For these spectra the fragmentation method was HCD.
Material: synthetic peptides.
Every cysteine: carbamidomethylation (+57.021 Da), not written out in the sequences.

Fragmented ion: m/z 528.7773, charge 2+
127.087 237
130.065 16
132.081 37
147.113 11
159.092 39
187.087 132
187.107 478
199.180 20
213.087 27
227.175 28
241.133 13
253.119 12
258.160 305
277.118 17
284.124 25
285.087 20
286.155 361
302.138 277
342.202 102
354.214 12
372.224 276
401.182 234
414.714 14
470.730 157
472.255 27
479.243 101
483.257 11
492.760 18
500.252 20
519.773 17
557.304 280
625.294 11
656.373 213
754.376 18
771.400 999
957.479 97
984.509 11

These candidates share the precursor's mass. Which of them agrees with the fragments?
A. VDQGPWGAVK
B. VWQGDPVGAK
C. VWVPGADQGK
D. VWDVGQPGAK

D, which is VWDVGQPGAK.

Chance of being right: 99%
Identified fragments: y8 771.400, b2 286.155, a2 258.160, y6 557.304, y4 372.224, b3 401.182, y7 656.373, y9-17^2 470.730, y9^2 479.243, y9 957.479, imm. W 159.092, a4 472.255, b4 500.252, y8-17 754.376, p-18^2 519.773, y4-18 354.214, y1 147.113, y5-17 483.257